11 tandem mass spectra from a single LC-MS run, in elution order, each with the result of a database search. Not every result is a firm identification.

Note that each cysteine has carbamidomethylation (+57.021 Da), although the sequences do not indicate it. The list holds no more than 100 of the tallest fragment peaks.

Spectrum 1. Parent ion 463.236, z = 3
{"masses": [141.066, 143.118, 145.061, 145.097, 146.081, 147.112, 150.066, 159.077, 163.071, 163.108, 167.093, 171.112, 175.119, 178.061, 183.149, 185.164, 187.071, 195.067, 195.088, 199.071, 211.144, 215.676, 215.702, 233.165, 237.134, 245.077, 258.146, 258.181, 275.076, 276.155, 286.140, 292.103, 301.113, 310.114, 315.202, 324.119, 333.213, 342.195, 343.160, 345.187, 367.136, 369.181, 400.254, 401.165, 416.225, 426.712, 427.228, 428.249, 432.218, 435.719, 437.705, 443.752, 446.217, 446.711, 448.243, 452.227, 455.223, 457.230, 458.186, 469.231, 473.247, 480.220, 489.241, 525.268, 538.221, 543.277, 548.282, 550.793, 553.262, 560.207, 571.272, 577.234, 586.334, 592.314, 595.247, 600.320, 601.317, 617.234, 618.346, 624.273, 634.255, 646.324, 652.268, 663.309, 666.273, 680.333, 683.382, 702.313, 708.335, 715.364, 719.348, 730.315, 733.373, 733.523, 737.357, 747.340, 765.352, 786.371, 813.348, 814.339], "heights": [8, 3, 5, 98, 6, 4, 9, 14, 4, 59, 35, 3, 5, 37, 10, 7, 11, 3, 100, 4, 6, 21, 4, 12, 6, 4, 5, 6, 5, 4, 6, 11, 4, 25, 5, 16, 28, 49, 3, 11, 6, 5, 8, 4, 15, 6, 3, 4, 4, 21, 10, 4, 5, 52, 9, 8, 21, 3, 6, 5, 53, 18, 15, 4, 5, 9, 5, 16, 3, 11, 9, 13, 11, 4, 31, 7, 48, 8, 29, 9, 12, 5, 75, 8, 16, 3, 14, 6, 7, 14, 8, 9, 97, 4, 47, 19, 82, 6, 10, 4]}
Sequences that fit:
- GETGLRGDIGSP[Oxidation]GR, probability 35%
- none of these, probability 65%
Neutral mass: 1386.686 Da
Fragment assignments:
159.077,a2
175.119,y1
187.071,b2
345.187,y3
432.218,y4
457.230,precursor-H2O+++
489.241,y5
550.793,y11++
592.314,y12-H2O++
601.317,y12++
786.371,b8

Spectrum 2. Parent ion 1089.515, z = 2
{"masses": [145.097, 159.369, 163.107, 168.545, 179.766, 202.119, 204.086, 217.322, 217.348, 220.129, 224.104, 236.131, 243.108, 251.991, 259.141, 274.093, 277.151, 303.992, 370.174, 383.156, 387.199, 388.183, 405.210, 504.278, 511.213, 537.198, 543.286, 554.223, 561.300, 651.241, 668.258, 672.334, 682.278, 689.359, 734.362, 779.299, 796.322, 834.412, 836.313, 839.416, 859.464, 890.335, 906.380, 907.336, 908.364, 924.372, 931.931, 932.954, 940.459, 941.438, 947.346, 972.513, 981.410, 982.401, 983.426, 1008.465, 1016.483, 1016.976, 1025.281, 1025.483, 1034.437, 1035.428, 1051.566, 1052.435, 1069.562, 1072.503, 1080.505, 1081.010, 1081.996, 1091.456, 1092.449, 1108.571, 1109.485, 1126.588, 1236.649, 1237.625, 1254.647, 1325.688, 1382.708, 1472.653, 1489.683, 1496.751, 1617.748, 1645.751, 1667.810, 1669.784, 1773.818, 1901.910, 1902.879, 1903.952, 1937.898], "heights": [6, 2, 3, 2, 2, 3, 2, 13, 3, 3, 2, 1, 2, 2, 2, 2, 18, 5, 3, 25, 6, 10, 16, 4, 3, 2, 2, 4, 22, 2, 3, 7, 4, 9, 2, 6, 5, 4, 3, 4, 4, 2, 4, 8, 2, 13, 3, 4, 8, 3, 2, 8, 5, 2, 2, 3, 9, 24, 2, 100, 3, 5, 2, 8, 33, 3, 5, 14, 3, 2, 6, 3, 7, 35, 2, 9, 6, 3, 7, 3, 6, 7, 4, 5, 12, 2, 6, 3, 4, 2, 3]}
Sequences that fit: unassigned
Neutral mass: 2177.015 Da

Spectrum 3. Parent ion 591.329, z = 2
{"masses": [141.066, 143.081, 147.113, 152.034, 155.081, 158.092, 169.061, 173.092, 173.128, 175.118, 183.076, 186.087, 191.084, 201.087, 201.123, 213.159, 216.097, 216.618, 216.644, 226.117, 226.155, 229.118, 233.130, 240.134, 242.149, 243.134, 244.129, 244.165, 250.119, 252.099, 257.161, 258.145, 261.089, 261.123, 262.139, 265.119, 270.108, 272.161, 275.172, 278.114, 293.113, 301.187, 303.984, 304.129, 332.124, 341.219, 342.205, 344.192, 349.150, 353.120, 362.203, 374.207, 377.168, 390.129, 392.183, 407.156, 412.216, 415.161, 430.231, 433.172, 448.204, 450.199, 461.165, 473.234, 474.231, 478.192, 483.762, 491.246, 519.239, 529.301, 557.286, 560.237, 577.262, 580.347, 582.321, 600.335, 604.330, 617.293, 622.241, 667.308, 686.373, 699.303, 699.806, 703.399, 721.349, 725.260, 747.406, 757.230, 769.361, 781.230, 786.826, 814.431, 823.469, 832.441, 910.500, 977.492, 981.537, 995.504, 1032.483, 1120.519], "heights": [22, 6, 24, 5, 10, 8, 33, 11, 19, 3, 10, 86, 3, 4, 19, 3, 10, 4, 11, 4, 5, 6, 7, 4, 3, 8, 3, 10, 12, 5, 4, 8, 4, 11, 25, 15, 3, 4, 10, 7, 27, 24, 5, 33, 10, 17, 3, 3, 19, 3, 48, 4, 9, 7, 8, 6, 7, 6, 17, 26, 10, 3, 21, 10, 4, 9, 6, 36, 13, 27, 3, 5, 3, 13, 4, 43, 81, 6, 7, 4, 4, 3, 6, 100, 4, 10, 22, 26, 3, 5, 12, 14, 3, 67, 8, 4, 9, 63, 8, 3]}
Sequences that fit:
- SLASGSVPAAPPK, probability 55%
- none of these, probability 45%
Neutral mass: 1180.643 Da
Fragment assignments:
147.113,y1
173.128,a2
201.123,b2
226.155,y2-H2O
244.165,y2
272.161,b3
341.219,y3
580.347,y6
582.321,precursor-H2O++
823.469,y9
910.500,y10
981.537,y11

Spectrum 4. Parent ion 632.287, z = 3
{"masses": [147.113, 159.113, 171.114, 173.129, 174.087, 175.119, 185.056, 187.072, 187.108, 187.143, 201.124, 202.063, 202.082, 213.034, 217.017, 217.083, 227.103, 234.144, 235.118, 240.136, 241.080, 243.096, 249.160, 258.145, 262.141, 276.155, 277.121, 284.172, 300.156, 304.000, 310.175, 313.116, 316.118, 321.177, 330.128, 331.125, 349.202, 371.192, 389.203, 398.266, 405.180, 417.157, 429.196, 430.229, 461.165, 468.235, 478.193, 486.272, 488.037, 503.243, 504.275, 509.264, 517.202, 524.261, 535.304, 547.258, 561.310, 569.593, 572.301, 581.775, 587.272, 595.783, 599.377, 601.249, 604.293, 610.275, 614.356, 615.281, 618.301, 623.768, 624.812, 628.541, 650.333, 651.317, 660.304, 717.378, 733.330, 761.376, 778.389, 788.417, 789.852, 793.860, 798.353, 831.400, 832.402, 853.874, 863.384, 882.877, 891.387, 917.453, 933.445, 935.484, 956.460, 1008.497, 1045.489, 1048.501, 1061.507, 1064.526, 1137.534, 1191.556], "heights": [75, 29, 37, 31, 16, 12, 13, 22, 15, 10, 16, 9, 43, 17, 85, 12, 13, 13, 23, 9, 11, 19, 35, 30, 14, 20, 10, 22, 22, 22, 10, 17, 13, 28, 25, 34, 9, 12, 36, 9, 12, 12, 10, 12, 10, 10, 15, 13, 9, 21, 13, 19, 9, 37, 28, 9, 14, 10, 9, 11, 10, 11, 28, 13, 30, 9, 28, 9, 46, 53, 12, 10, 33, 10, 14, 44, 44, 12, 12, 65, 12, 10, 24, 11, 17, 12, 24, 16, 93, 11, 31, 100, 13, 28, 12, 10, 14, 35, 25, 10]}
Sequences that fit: unknown
Neutral mass: 1893.839 Da

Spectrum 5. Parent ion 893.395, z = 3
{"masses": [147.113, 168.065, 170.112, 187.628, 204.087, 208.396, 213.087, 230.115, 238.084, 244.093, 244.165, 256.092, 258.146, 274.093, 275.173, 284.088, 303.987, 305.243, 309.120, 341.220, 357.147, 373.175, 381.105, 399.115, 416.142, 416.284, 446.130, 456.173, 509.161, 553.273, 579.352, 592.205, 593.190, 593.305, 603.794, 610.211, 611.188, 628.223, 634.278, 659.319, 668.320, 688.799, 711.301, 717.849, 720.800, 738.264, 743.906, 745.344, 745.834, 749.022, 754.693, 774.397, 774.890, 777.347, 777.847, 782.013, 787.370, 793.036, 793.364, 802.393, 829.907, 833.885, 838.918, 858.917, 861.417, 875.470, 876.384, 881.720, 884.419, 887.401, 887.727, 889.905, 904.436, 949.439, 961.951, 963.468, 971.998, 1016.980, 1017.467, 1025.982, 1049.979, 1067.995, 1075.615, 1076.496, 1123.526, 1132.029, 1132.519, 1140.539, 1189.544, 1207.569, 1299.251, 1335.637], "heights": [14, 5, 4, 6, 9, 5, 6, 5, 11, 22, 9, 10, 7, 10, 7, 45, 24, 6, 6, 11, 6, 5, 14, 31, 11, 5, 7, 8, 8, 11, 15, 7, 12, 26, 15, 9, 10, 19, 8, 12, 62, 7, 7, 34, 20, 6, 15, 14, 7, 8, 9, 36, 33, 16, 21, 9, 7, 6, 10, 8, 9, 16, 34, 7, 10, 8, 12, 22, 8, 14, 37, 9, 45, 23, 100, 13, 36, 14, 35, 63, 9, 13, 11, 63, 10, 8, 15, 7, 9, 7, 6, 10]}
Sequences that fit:
- N[Ammonia-loss]GEDQTQDMELVETRPSGDGNFQK, probability 75%
- none of these, probability 25%
Neutral mass: 2677.163 Da
Fragment assignments:
147.113,y1
230.115,int QT
244.093,int DQ
256.092,a3
258.146,y2-NH3
275.173,y2
284.088,b3
381.105,b4-H2O
399.115,b4
509.161,b5-H2O
553.273,y10++
593.305,y5
603.794,y11++
610.211,b6-H2O
628.223,b6
659.319,y12-H2O++
668.320,y12++
717.849,y13++
738.264,b7-H2O
774.397,y14++
829.907,y15-H2O++
838.918,y15++
887.727,precursor-NH3+++
904.436,y16++
949.439,y9
961.951,y17++
1016.980,y18-H2O++
1017.467,y18-NH3++
1025.982,y18++
1067.995,y19-NH3++
1076.496,y19++
1132.029,y20-NH3++
1140.539,y20++
1335.637,y12

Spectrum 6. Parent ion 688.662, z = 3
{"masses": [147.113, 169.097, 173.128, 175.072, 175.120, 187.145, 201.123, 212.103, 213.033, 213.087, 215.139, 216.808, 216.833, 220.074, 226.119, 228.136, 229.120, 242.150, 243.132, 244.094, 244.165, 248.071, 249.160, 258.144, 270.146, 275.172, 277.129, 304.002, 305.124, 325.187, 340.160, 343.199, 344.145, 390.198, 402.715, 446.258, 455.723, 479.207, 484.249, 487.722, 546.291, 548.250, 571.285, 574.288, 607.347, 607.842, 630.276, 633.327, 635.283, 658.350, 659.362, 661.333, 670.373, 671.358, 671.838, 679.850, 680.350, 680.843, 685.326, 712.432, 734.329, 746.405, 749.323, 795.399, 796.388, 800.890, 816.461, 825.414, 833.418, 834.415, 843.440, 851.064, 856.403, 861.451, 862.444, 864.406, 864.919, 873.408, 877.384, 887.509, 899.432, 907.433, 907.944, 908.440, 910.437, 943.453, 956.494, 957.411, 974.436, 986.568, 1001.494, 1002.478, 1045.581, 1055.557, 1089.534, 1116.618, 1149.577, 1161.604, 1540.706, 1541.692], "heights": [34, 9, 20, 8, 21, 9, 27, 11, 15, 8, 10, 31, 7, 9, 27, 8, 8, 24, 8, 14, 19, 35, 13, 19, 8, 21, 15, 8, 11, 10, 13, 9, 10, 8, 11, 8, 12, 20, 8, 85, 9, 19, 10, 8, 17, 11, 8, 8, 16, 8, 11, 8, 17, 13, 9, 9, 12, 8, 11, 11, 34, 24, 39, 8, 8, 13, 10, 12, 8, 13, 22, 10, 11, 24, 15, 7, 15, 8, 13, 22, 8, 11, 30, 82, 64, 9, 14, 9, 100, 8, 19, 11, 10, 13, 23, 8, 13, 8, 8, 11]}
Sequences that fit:
- IQTVSFAGGPMPQNSPM[Oxidation]ER isolated at M+1, probability 75%
- IQTVSFAGGPMPQNSP[Oxidation]MER isolated at M+1, probability 25%
The doubt is over which residue is modified.
Neutral mass: 2062.964 Da (M+1 peak)
Fragment assignments for the first candidate:
175.120,y1
212.103,int GGP
242.150,b2
325.187,b3-H2O
340.160,int PQN
343.199,b3
455.723,y8-CH4SO++
479.207,y8-NH3++
484.249,y4-CH4SO
487.722,y8++
548.250,y4
571.285,y5-CH4SO
630.276,y11++
635.283,y5
658.350,b6-H2O
685.326,y6-CH4SO
749.323,y6
843.440,b9-H2O
861.451,b9
877.384,y7
910.437,y8-CH4SO
957.411,y8-NH3
974.436,y8
1089.534,b11

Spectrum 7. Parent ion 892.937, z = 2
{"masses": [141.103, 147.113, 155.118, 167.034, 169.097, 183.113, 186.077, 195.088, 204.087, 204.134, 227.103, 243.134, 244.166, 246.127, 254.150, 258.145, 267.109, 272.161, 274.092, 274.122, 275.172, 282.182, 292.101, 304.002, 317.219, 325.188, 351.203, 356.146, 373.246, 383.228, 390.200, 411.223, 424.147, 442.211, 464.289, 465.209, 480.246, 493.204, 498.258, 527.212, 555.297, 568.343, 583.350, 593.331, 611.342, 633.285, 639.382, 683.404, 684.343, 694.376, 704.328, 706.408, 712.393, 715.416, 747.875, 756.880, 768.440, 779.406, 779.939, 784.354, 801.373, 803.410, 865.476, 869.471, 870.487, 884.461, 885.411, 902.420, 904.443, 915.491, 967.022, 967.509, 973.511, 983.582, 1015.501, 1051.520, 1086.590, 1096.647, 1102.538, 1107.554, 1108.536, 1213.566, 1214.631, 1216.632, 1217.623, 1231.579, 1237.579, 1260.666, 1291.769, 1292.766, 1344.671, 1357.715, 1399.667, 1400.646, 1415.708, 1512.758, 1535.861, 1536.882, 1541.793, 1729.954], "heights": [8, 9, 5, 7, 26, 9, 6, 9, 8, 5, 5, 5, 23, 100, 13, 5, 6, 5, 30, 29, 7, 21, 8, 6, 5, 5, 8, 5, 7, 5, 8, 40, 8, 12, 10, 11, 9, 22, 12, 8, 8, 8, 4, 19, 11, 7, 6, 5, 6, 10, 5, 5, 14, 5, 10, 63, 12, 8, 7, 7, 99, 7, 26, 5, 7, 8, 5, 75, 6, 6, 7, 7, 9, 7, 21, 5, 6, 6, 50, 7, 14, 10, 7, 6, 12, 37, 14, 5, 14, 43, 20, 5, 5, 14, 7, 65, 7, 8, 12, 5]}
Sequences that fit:
- VTALYEGFTVQNEAN[Deamidated]K, probability 45%
- VTALYEGFTVQN[Deamidated]EANK, probability 30%
- VTALYEGFTVQ[Deamidated]NEANK, probability 15%
The doubt is over which residue is modified.
Protein: Fibrinogen beta chain (FGB, P02676)
Residues: 329-344
Neutral mass: 1783.859 Da
Fragment assignments for the first candidate:
147.113,y1
183.113,b2-H2O
244.166,a3
254.150,b3-H2O
272.161,b3
704.328,y6
904.443,y8
1051.520,y9
1108.536,y10
1237.579,y11
1400.646,y12

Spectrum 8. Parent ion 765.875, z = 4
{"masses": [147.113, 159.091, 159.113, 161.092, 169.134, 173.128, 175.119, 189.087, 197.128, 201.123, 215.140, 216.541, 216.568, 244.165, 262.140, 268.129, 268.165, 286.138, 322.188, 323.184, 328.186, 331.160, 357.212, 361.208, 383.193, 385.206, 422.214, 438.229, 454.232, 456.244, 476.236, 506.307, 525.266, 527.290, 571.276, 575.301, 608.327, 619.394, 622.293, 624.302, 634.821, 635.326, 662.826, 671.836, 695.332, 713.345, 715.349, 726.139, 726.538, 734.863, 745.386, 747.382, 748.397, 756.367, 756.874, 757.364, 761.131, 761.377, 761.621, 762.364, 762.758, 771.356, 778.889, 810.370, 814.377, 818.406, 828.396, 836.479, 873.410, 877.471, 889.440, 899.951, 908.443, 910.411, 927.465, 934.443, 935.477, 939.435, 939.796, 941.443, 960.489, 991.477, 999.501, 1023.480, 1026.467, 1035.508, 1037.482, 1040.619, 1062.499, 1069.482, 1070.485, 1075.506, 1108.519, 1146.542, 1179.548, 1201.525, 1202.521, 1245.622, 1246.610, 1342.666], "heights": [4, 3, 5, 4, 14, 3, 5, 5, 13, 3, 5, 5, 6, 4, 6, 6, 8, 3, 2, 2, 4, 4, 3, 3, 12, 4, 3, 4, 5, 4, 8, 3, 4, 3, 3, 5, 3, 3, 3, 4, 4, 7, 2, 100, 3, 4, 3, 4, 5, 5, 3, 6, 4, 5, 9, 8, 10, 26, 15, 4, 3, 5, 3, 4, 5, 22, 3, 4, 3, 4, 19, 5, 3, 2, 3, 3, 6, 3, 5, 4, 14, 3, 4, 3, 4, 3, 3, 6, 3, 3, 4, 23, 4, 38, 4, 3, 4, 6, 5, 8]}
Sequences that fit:
- ELGDREQYAQAELERQEHEELLFAR isolated at M+1, probability 95%
PTMs: none
Cleavages seen: 13 of 24
Protein: Scaffold attachment factor B1 (A0AAA9TEU1)
Residues: 622-646
Neutral mass: 3059.471 Da (M+1 peak)
Fragment assignments:
175.119,y1
215.140,a2
506.307,y4
571.276,b5
619.394,y5
622.293,b11-H2O++
761.131,precursor-H2O++++
761.377,precursor-NH3++++
761.621,precursor-NH3++++ isotope
771.356,b19+++
778.889,y12++
810.370,b7-H2O
814.377,b20+++
828.396,b7
877.471,y7
899.951,y14++
935.477,y15++
939.796,y23+++
999.501,y16++
1023.480,b17++
1062.499,b9

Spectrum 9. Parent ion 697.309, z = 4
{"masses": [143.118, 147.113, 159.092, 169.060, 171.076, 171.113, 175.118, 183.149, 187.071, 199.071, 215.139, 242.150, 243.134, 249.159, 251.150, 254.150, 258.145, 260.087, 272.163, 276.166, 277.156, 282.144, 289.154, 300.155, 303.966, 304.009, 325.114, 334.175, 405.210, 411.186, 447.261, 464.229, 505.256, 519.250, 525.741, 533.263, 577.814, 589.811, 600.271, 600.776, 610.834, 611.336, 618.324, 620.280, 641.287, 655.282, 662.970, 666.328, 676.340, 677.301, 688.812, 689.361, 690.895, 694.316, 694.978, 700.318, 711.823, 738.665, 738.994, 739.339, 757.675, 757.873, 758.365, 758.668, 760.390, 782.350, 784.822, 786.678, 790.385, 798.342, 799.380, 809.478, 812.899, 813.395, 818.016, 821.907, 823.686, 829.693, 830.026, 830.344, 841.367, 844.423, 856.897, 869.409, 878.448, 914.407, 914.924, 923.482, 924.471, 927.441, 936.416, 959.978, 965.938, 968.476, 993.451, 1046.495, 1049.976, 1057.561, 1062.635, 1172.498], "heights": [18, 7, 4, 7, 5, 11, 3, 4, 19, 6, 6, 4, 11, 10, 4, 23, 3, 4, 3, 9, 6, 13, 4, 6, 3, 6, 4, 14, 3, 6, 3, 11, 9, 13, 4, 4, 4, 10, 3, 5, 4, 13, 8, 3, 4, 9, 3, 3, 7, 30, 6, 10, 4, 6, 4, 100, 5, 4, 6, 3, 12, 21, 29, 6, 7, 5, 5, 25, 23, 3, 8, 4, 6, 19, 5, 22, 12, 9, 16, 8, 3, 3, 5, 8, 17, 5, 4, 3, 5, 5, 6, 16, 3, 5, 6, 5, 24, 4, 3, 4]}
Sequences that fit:
- EGIESGDP[Oxidation]GTDDGRFYFHLGDAMQR, probability 90%
PTMs: oxidation on P8
Cleavages seen: 16 of 24
Protein: Aspartyl/asparaginyl beta-hydroxylase (ASPH, Q28056)
Residues: 509-533
Neutral mass: 2785.207 Da
Fragment assignments:
169.060,b2-H2O
175.118,y1
187.071,b2
260.087,int SGD
272.163,a3
282.144,b3-H2O
300.155,b3
411.186,b4-H2O
464.229,y8++
505.256,y4
533.263,y13+++
620.280,y5
677.301,y6
700.318,y18+++
738.665,y19+++
738.994,y19+++ isotope
757.675,y20+++
786.678,y21+++
790.385,y7
799.380,y13++
829.693,y22+++
830.026,y22+++ isotope
856.897,y14++
914.407,y15++
927.441,y8
993.451,y17++
1049.976,y18++

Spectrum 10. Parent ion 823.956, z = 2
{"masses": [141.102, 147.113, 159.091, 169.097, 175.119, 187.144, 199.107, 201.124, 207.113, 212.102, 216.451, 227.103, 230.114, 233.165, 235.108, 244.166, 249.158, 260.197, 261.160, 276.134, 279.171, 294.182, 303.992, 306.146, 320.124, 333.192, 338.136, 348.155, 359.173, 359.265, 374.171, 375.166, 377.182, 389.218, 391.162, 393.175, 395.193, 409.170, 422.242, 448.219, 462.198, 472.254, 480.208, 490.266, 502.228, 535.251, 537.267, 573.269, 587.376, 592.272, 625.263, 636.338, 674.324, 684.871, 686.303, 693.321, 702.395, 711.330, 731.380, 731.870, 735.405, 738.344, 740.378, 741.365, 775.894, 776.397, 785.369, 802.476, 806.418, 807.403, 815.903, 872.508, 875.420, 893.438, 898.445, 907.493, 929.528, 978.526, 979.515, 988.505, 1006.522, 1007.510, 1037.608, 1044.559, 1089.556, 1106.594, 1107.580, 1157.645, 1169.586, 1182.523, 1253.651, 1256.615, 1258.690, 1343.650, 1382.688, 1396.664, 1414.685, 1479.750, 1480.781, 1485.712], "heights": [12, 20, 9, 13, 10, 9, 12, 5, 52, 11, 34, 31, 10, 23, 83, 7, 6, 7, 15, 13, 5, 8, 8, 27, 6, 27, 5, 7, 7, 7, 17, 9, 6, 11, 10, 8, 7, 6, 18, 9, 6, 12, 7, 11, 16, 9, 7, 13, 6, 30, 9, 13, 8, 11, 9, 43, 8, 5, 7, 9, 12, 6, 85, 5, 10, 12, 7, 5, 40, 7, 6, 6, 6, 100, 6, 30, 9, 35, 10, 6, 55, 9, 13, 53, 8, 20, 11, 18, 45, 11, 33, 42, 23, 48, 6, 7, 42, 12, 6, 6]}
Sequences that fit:
- IFQTLN[Deamidated]GAVDEVVLK, probability 90%
PTMs: deamidation on N6
Cleavages seen: 10 of 14
Protein: Procollagen-lysine,2-oxoglutarate 5-dioxygenase 2 (PLOD2, A7MB83)
Residues: 222-236
Neutral mass: 1645.897 Da
Fragment assignments:
147.113,y1
233.165,a2
260.197,y2
261.160,b2
359.265,y3
389.218,b3
472.254,b4-H2O
490.266,b4
587.376,y5
684.871,y13-H2O++
872.508,y8
929.528,y9
1044.559,y10
1157.645,y11
1258.690,y12

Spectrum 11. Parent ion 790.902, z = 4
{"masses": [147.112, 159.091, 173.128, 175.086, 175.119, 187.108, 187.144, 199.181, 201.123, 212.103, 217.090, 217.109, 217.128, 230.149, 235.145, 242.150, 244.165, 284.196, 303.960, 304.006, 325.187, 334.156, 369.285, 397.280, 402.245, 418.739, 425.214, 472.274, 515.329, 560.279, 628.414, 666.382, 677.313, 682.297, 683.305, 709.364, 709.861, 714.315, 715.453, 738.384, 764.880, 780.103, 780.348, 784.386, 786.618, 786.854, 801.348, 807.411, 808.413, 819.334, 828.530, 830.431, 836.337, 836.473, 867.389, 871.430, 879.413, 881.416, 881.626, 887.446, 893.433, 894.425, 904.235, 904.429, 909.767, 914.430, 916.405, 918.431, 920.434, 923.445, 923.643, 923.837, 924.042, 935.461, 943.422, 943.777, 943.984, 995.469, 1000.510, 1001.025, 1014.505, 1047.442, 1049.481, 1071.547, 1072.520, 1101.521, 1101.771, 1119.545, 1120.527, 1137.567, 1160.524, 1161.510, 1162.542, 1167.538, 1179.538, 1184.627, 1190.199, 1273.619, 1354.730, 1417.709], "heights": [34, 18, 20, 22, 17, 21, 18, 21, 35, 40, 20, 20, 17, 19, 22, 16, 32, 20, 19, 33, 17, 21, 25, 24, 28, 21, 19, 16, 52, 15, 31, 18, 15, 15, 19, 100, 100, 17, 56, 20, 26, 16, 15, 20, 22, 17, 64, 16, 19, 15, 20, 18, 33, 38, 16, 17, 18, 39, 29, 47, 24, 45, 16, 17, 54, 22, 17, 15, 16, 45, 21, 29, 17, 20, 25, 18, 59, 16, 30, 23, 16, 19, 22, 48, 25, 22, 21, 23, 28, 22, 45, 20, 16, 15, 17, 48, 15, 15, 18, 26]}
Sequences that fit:
- DSGEGYQVPNIILDIQPGGNHVIEDSHKK isolated at M+1, probability 80%
- none of these, probability 20%
Neutral mass: 3159.579 Da (M+1 peak)
Fragment assignments:
147.112,y1
709.364,y13++
709.861,y13++ isotope
764.880,y14-NH3++
836.337,b8
887.446,y16++
935.461,y17-NH3++
943.984,y17++
1047.442,b10
1160.524,b11
1273.619,b12
1417.709,y13

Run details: Material from Bos taurus was analysed. Holstein bull calves were fed a high or moderate plane of nutrition for the first 12 weeks of life. Testes parenchyma proteomes were compared to see how early life nutrition affects testicular development. Recorded for this sample: material: testes parenchyma. The enzyme used for digestion was trypsin. Precursors were fragmented using HCD; instrument: Q Exactive.